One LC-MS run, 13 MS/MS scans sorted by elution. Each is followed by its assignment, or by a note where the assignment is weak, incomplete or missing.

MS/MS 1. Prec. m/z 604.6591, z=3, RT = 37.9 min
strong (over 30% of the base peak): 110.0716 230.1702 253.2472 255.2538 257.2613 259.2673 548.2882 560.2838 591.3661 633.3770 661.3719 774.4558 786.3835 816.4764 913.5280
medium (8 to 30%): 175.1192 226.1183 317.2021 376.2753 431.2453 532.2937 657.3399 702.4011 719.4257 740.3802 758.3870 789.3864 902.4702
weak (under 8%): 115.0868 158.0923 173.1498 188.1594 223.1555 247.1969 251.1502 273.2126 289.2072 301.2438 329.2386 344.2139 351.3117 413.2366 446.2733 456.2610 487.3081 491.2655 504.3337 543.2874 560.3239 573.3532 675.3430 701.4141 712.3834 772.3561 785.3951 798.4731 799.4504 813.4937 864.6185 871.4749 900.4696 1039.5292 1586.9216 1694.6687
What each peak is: -
What it could be: no confident match

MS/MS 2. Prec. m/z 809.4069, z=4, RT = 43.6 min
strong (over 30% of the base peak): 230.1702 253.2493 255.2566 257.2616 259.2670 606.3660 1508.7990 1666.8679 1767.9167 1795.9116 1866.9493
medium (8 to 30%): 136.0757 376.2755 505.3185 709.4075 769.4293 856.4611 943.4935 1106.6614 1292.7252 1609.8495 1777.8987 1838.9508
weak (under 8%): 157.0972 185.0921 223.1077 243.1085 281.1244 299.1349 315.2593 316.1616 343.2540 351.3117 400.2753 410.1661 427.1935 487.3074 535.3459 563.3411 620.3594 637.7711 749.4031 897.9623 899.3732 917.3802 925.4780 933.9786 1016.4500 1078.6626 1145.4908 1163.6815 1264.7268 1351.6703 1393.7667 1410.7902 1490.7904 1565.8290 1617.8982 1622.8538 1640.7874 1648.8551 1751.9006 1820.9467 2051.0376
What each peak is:
ion	m/z
y1	376.2755
y2	505.3185
y3	606.3660
y4	769.4293
y5	856.4611
y6	943.4935
b1	343.2540
b2	400.2753
b3	563.3411
b4	620.3594
b5	749.4031
b6	1106.6614
b7	1163.6815
b8	1292.7252
b9	1393.7667
y2-H2O	487.3074
y6-H2O	925.4780
a1	315.2593
a3	535.3459
a6	1078.6626
a8	1264.7268
int(PSN(-17.03)Q)	410.1661
Y immonium	136.0757
intact tag	230.1702
What it could be:
- (+229.16)-LGYGEK(+229.16)GETTTGETPSN(-17.03)QSSYTEK(+229.16) - 20%
- (+229.16)-LGYGEK(+229.16)GETTTGETPSNQ(-17.03)SSYTEK(+229.16) - 10%
Too few site-determining ions to place the modification firmly.

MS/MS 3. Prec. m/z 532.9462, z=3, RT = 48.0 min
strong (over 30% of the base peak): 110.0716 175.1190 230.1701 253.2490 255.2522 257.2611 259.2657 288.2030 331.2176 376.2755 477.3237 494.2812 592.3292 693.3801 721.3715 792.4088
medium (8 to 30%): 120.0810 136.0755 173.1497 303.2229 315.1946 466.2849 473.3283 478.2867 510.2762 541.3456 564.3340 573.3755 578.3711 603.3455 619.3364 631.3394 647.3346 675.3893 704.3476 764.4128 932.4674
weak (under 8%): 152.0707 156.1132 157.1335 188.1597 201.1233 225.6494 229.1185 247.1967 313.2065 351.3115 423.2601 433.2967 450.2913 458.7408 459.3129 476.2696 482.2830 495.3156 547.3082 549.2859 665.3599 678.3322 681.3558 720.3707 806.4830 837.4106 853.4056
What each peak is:
ion	m/z
y1	175.1190
y2	288.2030
y5	665.3599
y7	837.4106
b1	331.2176
b2	494.2812
b3	647.3346
b6	932.4674
b2-H2O	476.2696
a1	303.2229
a2	466.2849
a3	619.3364
H immonium	110.0716
Y immonium	136.0755
intact tag	230.1701
What it could be:
- (+229.16)-TYH(+15.99)IGDYVDIR - 70%

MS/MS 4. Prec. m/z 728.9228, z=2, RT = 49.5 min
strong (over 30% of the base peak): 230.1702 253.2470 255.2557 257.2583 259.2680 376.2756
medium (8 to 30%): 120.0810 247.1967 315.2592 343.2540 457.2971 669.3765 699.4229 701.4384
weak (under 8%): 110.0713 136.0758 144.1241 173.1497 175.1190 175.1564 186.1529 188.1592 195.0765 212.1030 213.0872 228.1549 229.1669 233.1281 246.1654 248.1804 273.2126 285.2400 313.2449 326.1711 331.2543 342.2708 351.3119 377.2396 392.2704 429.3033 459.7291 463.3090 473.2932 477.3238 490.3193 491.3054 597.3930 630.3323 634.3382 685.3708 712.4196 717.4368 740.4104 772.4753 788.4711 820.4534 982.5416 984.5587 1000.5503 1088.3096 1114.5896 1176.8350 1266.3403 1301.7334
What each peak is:
ion	m/z
y1	376.2756
y2	491.3054
y4	717.4368
y5	788.4711
y7	1000.5503
y8	1114.5896
b1	343.2540
b2	457.2971
b4	669.3765
b5	740.4104
y2-H2O	473.2932
y4-H2O	699.4229
y7-H2O	982.5416
a1	315.2592
a2	429.3033
a5	712.4196
intact tag	230.1702
What it could be:
- (+229.16)-INPDAP(+15.99)LDK(+229.16) - 70%

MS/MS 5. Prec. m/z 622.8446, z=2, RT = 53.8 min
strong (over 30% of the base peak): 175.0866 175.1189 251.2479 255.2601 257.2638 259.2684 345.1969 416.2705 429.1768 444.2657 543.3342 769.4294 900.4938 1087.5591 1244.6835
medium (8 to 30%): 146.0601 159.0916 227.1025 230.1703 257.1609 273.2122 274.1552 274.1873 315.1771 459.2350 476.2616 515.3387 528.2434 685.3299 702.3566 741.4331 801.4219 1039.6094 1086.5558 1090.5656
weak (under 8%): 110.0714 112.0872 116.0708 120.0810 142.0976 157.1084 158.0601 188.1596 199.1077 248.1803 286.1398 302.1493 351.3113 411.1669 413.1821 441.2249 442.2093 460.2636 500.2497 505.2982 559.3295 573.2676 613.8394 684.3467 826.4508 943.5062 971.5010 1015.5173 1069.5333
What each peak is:
ion	m/z
y1	175.1189
y2	274.1873
y3	476.2616
y5	702.3566
y6	801.4219
y7	900.4938
b1	345.1969
b2	444.2657
b3	543.3342
b5	769.4294
b6	971.5010
y1-H2O	157.1084
y2-NH3	257.1609
y3-NH3	459.2350
y5-H2O	684.3467
y5-NH3	685.3299
a2	416.2705
a3	515.3387
a5	741.4331
a6	943.5062
p-H2O++	613.8394
p	1244.6835
int(PE-CO)	199.1077
int(PE)	227.1025
int(W(+15.99)V-CO)	274.1552
int(W(+15.99)V)	302.1493
int(PEW(+15.99)-H2O)	411.1669
int(PEW(+15.99))	429.1768
int(VPEW(+15.99))	528.2434
R-NH3 immonium	112.0872
W immonium	159.0916
intact tag	230.1703
What it could be:
- (+229.16)-DVVPEW(+15.99)VR - 75%

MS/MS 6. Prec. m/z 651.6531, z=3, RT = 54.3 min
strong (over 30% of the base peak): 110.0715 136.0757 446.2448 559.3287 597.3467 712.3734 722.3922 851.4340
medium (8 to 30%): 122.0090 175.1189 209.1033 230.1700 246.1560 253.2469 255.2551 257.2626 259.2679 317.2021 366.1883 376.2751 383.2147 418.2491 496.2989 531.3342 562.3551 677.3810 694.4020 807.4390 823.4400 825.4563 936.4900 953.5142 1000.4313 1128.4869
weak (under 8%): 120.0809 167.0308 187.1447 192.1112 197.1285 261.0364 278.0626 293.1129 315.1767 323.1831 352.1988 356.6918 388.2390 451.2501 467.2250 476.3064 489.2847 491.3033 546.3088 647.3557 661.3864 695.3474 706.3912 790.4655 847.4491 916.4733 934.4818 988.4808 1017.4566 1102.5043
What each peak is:
ion	m/z
y1	175.1189
y2	246.1560
y3	383.2147
y3++	192.1112
y4	496.2989
y5	597.3467
y6	712.3734
y6++	356.6918
y7	825.4563
y8	953.5142
y9	1102.5043
b1	317.2021
b2	446.2448
b3	559.3287
b4	722.3922
b5	851.4340
b6	1000.4313
b7	1128.4869
y3-NH3	366.1883
y6-NH3	695.3474
y7-H2O	807.4390
y8-NH3	936.4900
a2	418.2491
a3	531.3342
a4	694.4020
a5	823.4400
int(HA)	209.1033
int(C[+45.9877]Q)	278.0626
int(YE)	293.1129
int(TIH)	352.1988
int(DTIH)	467.2250
H immonium	110.0715
Y immonium	136.0757
intact tag	230.1700
What it could be:
- [+229.1629]-SELYEC[+45.9877]QLDTIHAR - 90%

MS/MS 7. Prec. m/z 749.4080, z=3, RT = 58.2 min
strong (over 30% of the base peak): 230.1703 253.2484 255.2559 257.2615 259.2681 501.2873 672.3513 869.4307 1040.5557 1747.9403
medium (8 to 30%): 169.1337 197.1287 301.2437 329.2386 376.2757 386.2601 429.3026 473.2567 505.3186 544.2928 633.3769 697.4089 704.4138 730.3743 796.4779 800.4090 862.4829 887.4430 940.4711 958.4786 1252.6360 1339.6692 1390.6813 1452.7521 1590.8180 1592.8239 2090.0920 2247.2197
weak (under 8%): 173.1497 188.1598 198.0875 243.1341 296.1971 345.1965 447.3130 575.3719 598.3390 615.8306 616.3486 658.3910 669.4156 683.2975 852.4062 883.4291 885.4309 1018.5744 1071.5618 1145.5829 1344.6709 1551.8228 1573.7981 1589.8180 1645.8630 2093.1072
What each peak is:
ion	m/z
y1	376.2757
y2	505.3186
y3	633.3769
y4	704.4138
y6	862.4829
b1	345.1965
b2	473.2567
b3	544.2928
b4	672.3513
b5	800.4090
b6	887.4430
b7	958.4786
b8	1071.5618
y3-NH3	616.3486
b6-H2O	869.4307
b7-H2O	940.4711
intact tag	230.1703
What it could be:
- (+229.16)-N(+0.98)QAQQSALEALSAAQEK(+229.16) - 98%
Formula: C89[13C]8H162N24[15N]2O34; Bonds covered: 13 of 16; Residues the ladder does not order: E9-L11, S12-A13

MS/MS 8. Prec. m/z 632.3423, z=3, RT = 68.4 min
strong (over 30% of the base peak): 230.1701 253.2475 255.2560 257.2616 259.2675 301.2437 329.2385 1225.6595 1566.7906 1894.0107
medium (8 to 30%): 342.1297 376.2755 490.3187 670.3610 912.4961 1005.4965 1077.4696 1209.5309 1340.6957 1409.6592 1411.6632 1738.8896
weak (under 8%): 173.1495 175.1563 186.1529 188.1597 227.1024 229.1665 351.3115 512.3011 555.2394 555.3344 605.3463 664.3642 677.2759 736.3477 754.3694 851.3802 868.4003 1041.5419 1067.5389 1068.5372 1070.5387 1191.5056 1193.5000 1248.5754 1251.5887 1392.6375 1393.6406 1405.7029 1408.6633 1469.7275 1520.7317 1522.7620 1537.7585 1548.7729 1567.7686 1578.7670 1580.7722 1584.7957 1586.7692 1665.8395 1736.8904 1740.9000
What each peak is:
ion	m/z
y1	376.2755
y2	490.3187
y3	605.3463
y7	1041.5419
y9	1225.6595
y10	1340.6957
y11	1469.7275
y12	1566.7906
b1	329.2385
b3	555.3344
b4	670.3610
b11	1405.7029
y12-H2O	1548.7729
a1	301.2437
int(PED)	342.1297
int(PEDLAE(+21.98))	677.2759
intact tag	230.1701
What it could be:
- (+229.16)-VPEDLAEAITDNK(+229.16) + a sodium ion in place of a proton (+21.982 Da) (site open) - 90%

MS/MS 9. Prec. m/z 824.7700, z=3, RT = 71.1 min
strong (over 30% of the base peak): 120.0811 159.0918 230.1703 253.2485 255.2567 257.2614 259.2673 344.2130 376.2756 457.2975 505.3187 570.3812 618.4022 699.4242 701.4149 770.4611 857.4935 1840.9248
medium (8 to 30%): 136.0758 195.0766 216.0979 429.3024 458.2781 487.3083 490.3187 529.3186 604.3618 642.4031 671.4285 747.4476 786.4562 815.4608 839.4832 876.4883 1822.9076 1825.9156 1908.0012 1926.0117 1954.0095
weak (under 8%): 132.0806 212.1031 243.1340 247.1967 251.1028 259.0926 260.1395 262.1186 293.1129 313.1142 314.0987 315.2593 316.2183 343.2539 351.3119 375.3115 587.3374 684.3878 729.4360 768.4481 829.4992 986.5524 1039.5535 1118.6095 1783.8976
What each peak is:
ion	m/z
b1	344.2130
b2	457.2975
b3	570.3812
b4	699.4242
b5	770.4611
b6	857.4935
b8	1118.6095
b6-H2O	839.4832
b7-H2O	986.5524
a1	316.2183
a2	429.3024
a4	671.4285
a6	829.4992
int(EIEK(+229.16))	729.4360
F immonium	120.0811
Y immonium	136.0758
intact tag	230.1703
What it could be:
- (+229.16)-NILEASFNTDYEEIEK(+229.16)V - 90%
Formula: C105[13C]8H176N22[15N]2O37; Bonds covered: 7 of 16; Residues the ladder does not order: F7-N8, T9-V17

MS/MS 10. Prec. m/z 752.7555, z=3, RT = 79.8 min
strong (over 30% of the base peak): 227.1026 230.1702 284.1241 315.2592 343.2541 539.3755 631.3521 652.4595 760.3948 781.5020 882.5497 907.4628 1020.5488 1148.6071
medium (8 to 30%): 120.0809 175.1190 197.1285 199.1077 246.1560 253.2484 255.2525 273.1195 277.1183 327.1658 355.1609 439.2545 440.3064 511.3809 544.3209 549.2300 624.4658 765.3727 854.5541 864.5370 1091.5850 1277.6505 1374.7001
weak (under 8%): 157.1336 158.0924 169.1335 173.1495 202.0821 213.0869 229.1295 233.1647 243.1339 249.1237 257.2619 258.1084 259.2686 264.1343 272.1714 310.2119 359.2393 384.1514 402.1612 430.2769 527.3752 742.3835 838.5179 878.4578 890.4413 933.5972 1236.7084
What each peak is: -
What it could be: no reliable match

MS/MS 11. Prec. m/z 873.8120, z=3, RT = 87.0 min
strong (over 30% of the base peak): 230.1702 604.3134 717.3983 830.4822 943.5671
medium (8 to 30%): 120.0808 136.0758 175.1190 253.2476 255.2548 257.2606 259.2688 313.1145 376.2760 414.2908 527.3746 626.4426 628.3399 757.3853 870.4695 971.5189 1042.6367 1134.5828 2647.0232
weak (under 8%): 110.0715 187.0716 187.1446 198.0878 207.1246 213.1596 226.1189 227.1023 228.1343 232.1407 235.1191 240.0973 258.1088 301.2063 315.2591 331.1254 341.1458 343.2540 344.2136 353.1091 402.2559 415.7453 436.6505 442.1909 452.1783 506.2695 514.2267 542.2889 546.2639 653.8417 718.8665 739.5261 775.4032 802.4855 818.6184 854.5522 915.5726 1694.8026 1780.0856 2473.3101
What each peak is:
ion	m/z
y1	175.1190
y6	628.3399
y7	757.3853
y8	870.4695
y9	971.5189
y10	1134.5828
b1	301.2063
b2	402.2559
b4	604.3134
b5	717.3983
b6	830.4822
b7	943.5671
b8	1042.6367
a6	802.4855
a7	915.5726
int(LV)	213.1596
int(VQ)	228.1343
int(QSD-H2O)	313.1145
int(QSD)	331.1254
int(D(-18.01)GSV)	341.1458
Y immonium	136.0758
intact tag	230.1702
What it could be:
- (+229.16)-ATSDLLLVQSDLYTLED(-18.01)GSVIR - 55%
- (+229.16)-ATSDLLLVQSDLYTLEDGS(-18.01)VIR - 30%
Too few site-determining ions to place the modification firmly.

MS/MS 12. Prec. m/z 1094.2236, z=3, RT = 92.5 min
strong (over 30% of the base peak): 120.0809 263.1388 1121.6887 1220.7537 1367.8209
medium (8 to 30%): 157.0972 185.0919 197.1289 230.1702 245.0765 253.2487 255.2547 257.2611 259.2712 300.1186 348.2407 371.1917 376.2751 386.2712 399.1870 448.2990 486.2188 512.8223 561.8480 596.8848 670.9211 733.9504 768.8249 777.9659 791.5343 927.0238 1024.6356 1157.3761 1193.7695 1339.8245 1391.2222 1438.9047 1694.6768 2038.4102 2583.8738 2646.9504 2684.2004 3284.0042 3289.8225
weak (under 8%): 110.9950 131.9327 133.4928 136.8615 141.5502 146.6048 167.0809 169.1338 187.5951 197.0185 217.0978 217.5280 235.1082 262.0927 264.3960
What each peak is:
ion	m/z
y2	263.1388
b1	386.2712
b4++	348.2407
b6++	448.2990
b7	1024.6356
b7++	512.8223
b8	1121.6887
b9	1220.7537
b10	1367.8209
b11++	733.9504
b15++	927.0238
b5-NH3	791.5343
a10	1339.8245
int(SP-CO)	157.0972
int(SP-H2O)	167.0809
int(VP-CO)	169.1338
int(SP)	185.0919
int(VP)	197.1289
int(FS-H2O)	217.0978
int(FS)	235.1082
int(DE)	245.0765
int(PSD)	300.1186
int(VSPS)	371.1917
int(PSDV)	399.1870
F immonium	120.0809
intact tag	230.1702
What it could be:
- (+229.16)-RVPILSEPVFVSPSDVVESDEDFSASPF - 90%
Formula: C146[13C]4H227N32[15N]O49; Bonds covered: 10 of 27; Residues the ladder does not order: V2-I4, L5-S6, S12-D15, V16-S26, P27-F28

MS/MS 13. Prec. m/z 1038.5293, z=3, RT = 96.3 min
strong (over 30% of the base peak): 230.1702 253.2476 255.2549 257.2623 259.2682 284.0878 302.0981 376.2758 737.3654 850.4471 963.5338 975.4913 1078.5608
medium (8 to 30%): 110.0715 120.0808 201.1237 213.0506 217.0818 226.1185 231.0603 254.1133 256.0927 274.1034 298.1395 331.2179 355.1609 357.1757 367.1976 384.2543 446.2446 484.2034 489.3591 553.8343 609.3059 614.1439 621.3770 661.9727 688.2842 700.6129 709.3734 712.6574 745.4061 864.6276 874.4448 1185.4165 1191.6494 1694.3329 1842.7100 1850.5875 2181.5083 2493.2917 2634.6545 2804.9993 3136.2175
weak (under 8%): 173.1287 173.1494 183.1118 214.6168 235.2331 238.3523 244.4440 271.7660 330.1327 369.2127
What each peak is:
ion	m/z
y1	376.2758
y5	745.4061
y6	874.4448
y7	975.4913
b1	331.2179
b2	446.2446
b3	609.3059
b4	737.3654
b5	850.4471
b6	963.5338
b7	1078.5608
b8	1191.6494
a4	709.3734
int(EN(-17.03)G)	284.0878
int(EDG)	302.0981
F immonium	120.0808
intact tag	230.1702
What it could be:
- (+229.16)-TDYQLIDISEDGFVSLLTEN(-17.03)GNTK(+229.16) - 20%
- (+229.16)-TDYQLIDISEDGFVSLLTENGN(-17.03)TK(+229.16) - 20%
Too few site-determining ions to place the modification firmly.

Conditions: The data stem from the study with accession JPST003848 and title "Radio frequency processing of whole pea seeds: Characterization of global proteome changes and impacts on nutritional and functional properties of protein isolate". Organism of origin: Lathyrus oleraceus subsp. oleraceus. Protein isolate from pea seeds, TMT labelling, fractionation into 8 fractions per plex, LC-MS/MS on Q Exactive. Proteins were cut into peptides with trypsin. Mass spectrometer used: Q Exactive.